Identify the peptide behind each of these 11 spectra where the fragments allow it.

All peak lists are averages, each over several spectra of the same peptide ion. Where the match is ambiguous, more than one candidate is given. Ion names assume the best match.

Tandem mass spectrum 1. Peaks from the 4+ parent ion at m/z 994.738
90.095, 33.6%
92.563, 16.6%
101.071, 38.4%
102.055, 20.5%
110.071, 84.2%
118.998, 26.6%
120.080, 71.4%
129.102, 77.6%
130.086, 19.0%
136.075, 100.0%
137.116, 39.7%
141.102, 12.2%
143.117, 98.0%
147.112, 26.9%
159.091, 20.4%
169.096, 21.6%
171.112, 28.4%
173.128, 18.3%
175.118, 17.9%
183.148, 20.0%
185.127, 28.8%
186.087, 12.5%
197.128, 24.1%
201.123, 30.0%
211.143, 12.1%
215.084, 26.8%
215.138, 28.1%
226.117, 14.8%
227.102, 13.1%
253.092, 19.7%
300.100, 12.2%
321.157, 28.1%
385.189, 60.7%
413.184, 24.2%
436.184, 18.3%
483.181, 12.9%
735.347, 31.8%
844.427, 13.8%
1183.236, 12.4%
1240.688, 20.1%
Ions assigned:
- y1 +K, 147.112
- y3 +CA, 321.157
- y4 +D, 436.184
- y6 +WL, 735.347
- b3 +C[Pyro-carbamidomethyl]VG, 300.100
- b4 +I, 413.184
- y1-H2O, 129.102
- y1-NH3, 130.086
- y2-NH3, 201.123
- a2, 215.084
- a4, 385.189
- imm. Q, 101.071
- imm. E, 102.055
- imm. H, 110.071
- imm. F, 120.080
- imm. W, 159.091
ID: C[Pyro-carbamidomethyl]VGIQNEQLVHHDIIDAIENMKRPFKGDWLDCAK
Confidence: possible, 60%
Other contenders: n/a

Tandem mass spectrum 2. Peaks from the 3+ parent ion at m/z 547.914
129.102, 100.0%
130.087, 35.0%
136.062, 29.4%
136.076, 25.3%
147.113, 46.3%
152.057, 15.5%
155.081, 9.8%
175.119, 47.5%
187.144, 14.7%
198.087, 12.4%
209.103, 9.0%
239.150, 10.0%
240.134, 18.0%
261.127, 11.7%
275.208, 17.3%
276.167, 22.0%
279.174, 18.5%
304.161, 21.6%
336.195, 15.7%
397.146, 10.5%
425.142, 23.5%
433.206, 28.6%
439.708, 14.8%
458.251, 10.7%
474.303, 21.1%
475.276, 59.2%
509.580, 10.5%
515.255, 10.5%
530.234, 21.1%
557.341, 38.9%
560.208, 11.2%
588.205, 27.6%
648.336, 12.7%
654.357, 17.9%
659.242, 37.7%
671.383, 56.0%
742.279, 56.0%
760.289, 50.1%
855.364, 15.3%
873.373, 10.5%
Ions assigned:
- y1 +K, 147.113
- y2 +K, 275.208
- y4 +AQ, 474.303
- b4, 425.142
- b5 +Y, 588.205
- b6 +A, 659.242
- b7 +T, 760.289
- b8 +L, 873.373
- y1-H2O, 129.102
- y1-NH3, 130.087
- y5-H3PO4, 557.341
- y5-H3PO4^2, 279.174
- y6-H3PO4, 671.383
- y6-H3PO4^2, 336.195
- b7-H2O, 742.279
- b8-H2O, 855.364
- a4, 397.146
- a5, 560.208
- parent-H3PO4^3, 515.255
- imm. Y, 136.076
ID: DGDHYATLNT[Phospho]AQKK
Confidence: confident, 99%
Other contenders: n/a

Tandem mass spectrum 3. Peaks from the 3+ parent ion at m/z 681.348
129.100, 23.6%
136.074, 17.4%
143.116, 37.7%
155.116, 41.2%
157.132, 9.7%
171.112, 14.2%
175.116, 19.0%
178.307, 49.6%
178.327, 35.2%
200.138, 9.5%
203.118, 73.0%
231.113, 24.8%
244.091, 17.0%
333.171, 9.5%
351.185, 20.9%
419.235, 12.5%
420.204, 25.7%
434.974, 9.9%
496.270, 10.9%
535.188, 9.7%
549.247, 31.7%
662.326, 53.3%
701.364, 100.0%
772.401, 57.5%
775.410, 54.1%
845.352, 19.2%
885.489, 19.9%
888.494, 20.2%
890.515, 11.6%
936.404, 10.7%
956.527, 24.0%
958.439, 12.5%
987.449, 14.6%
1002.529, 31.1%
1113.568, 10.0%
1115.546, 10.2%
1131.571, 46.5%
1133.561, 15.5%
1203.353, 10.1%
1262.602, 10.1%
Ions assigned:
- y1 +R, 175.116
- y3 +PF, 419.235
- y6 +PGQ, 701.364
- y6^2, 351.185
- y7 +A, 772.401
- y8 +I, 885.489
- y9 +A, 956.527
- b2 +AV, 171.112
- b9, 845.352
- b10 +L, 958.439
- a2, 143.116
ID: AVASGDTDQLQAIAPGQPFR
Confidence: probable, 90%
Other contenders: n/a

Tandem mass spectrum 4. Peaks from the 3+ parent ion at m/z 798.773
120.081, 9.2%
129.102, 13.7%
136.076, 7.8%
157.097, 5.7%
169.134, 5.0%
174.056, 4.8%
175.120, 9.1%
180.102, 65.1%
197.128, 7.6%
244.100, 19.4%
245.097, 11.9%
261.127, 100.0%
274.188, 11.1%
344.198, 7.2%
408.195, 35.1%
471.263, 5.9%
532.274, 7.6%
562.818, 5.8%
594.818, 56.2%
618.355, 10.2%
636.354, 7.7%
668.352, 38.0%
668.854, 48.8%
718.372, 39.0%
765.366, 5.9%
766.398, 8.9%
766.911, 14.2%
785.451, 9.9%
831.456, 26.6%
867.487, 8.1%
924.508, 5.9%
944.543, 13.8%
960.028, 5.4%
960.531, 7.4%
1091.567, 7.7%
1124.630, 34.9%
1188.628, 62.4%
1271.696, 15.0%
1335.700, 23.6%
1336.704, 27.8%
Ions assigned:
- y1 +R, 175.120
- y2 +V, 274.188
- y4 +EE, 532.274
- y6 +SV, 718.372
- imm. F, 120.081
ID: ASAFGKLRIMFPMIISVEEVR
Confidence: probable, 90%
Other contenders: n/a

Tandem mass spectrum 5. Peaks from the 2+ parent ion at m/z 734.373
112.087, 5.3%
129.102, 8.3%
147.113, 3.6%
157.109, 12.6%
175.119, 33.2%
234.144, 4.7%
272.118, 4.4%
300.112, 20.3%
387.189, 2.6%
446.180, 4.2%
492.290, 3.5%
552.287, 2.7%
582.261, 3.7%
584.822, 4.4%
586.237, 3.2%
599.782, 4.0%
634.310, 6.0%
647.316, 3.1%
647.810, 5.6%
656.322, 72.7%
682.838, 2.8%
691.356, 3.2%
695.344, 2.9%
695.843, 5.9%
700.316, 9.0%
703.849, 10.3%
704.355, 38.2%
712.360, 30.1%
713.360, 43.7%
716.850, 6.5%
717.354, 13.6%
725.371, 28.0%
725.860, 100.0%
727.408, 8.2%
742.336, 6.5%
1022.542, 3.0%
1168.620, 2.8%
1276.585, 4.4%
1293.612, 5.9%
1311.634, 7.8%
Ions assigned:
- y1 +R, 175.119
- y4 +GFL, 492.290
- y10, 1168.620
- y10^2, 584.822
- b2 +C[Pyro-carbamidomethyl]R, 300.112
- b5 +QTG, 586.237
- b6 +R, 742.336
- b11, 1293.612
- b11^2, 647.316
- y1-H2O, 157.109
- y9-H2O, 1022.542
- b10-NH3^2, 582.261
- b11-NH3, 1276.585
- a2, 272.118
- parent-H2O^2, 725.371
- parent-NH3^2, 725.860
- PHGFL internal, 552.287
- imm. R-NH3, 112.087
ID: C[Pyro-carbamidomethyl]RQTGRPHGFLR
Confidence: probable, 90%
Other contenders: n/a

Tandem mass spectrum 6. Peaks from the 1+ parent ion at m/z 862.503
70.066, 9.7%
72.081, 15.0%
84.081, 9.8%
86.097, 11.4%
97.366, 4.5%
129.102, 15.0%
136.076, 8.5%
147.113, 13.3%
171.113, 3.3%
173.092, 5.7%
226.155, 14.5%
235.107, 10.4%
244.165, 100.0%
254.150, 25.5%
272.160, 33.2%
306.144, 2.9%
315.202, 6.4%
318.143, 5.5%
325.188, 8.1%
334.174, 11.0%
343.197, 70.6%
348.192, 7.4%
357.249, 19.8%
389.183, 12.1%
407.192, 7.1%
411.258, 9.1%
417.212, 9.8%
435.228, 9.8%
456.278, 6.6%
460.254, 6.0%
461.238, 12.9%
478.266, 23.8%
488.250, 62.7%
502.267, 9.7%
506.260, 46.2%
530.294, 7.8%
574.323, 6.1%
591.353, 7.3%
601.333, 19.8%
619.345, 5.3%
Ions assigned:
- y1 +K, 147.113
- y2 +P, 244.165
- y3 +I, 357.249
- y5 +AY, 591.353
- b2 +AT, 173.092
- b3 +V, 272.160
- b4 +A, 343.197
- b5 +Y, 506.260
- b6 +I, 619.345
- y1-H2O, 129.102
- y2-H2O, 226.155
- y5-NH3, 574.323
- b4-H2O, 325.188
- b5-H2O, 488.250
- b6-H2O, 601.333
- a4, 315.202
- a5, 478.266
- VA internal, 171.113
- AY internal, 235.107
- VAY internal, 334.174
- AYI internal, 348.192
- TVAY internal, 435.228
- imm. P, 70.066
- imm. V, 72.081
- imm. K-NH3, 84.081
- imm. L/I, 86.097
- imm. Y, 136.076
ID: ATVAYIPK
Confidence: confident, 99%
Other contenders: n/a

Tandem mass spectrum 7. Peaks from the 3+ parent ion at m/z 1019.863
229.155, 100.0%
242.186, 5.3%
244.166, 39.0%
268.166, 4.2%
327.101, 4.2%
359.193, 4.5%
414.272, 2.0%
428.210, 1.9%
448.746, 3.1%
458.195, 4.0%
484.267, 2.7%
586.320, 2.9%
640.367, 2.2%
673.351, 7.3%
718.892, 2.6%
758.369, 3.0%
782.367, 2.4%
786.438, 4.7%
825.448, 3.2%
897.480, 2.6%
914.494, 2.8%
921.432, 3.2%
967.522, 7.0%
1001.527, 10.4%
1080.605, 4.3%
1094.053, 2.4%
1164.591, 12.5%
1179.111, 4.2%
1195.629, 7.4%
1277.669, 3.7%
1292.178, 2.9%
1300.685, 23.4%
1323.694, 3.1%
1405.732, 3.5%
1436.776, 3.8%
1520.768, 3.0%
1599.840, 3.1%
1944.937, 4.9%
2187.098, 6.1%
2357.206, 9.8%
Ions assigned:
- b4, 414.272
- b6 +PE, 640.367
- b8 +GQ, 825.448
- b9^2 +A, 448.746
- b10 +A, 967.522
- b10^2, 484.267
- b11 +L, 1080.605
- b12 +D, 1195.629
- b13 +Q, 1323.694
- b14 +L, 1436.776
- b14^2, 718.892
- b15 +Y, 1599.840
- b22, 2357.206
- b22^2, 1179.111
- y6-H2O, 586.320
- b3-H2O, 268.166
- ALDQ internal, 428.210
ID: ATLKPEGQAALDQLYSQLSNLDPKDGSVV
Confidence: probable, 90%
Other contenders: n/a

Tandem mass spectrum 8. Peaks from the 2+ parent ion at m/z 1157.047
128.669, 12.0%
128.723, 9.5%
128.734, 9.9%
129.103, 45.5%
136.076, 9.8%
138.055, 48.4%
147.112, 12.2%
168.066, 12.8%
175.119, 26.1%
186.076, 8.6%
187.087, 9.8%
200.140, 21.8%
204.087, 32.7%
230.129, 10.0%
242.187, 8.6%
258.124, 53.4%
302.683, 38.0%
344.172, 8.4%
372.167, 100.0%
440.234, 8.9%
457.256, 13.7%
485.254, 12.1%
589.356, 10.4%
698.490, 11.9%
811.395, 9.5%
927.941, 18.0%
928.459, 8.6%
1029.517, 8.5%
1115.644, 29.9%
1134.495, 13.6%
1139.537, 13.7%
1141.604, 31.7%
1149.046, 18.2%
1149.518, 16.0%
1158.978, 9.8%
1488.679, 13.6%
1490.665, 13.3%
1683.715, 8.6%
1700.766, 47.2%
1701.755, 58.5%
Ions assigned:
- y1 +R, 175.119
- y12, 1488.679
- y14 +PD, 1700.766
- b2 +AW, 258.124
- b3 +N, 372.167
- b4 +I, 485.254
- y14-NH3, 1683.715
- a2, 230.129
- a3, 344.172
- a4, 457.256
- imm. Y, 136.076
- y14 iso1, 1701.755
ID: AWNIKPDQQVSFYC[Carbamidomethyl]GTGWR
Confidence: probable, 90%
Other contenders: n/a

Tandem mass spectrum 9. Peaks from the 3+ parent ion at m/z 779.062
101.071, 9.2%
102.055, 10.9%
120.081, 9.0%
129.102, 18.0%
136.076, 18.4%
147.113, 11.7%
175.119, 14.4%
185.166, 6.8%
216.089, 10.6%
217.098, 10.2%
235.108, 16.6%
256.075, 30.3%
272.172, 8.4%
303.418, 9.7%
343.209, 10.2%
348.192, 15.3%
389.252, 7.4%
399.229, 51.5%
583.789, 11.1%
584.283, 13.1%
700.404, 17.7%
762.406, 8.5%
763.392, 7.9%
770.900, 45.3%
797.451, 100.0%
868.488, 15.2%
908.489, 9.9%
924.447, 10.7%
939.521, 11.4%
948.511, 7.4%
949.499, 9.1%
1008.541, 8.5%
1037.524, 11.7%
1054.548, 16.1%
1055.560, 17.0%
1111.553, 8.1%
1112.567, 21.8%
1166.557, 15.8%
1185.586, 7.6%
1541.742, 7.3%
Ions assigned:
- y1 +R, 175.119
- y3 +LT, 389.252
- y6 +PVD, 700.404
- y7 +P, 797.451
- y7^2, 399.229
- y8 +A, 868.488
- y9 +A, 939.521
- y10 +D, 1054.548
- y10-NH3, 1037.524
- imm. Q, 101.071
- imm. E, 102.055
- y10 iso1, 1055.560
ID: C[Pyro-carbamidomethyl]QLGDRLNIEVDAAPPVDLTR
Confidence: probable, 90%
Other contenders: n/a

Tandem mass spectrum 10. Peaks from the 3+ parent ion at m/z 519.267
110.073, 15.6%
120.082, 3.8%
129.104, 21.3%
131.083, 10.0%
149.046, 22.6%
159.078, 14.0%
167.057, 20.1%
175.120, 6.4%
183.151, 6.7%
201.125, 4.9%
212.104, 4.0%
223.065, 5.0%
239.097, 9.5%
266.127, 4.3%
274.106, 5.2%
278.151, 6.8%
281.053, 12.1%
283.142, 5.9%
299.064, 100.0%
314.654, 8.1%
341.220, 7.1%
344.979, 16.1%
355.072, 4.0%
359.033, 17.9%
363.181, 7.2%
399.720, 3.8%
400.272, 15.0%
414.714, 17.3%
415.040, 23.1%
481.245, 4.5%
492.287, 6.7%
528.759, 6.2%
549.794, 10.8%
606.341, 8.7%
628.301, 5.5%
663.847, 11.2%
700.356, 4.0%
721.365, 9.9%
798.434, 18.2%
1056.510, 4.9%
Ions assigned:
- y1 +R, 175.120
- y3 +PK, 400.272
- y6 +PWD, 798.434
- y6^2, 399.720
- y8^2 +GK, 492.287
- y9^2 +N[Deamidated], 549.794
- y10^2 +I, 606.341
- y11^2 +D, 663.847
- b2 +AS, 159.078
- b3-H2O, 212.104
- a2, 131.083
- SAD internal, 274.106
ID: ASADIN[Deamidated]GKPWDPKR
Confidence: confident, 99%
Other contenders: n/a

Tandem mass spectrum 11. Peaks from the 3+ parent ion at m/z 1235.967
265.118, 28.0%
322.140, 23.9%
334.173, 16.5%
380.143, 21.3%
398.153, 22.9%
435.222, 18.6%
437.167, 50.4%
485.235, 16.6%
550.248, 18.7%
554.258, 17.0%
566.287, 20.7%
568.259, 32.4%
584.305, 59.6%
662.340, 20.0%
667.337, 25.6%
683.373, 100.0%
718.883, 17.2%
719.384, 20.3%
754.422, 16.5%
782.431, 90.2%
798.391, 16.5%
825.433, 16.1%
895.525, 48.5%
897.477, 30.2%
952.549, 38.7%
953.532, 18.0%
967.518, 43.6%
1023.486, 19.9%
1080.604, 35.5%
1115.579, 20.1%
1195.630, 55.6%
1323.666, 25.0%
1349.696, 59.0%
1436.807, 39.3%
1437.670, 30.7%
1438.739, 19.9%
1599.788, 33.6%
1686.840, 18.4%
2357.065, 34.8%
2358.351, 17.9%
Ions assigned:
- y3 +YTD, 398.153
- y5 +LG, 568.259
- y6 +V, 667.337
- y13, 1349.696
- b8, 825.433
- b10 +AA, 967.518
- b11 +L, 1080.604
- b12 +D, 1195.630
- b13 +Q, 1323.666
- b13^2, 662.340
- b14 +L, 1436.807
- b14^2, 718.883
- b15 +Y, 1599.788
- b16 +S, 1686.840
- y3-H2O, 380.143
- y4-H2O, 437.167
- y5-H2O, 550.248
- YT internal, 265.118
- GYT internal, 322.140
- LGY internal, 334.173
- LGYT internal, 435.222
- PKDGS internal, 485.235
- PEGQAA internal, 554.258
- PKDGSV internal, 584.305
- b14^2 iso1, 719.384
ID: ATLKPEGQAALDQLYSQLSNLDPKDGSVVVLGYTD
Confidence: probable, 90%
Other contenders: n/a

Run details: The sample under study is from Escherichia coli. The fragments were produced by HCD.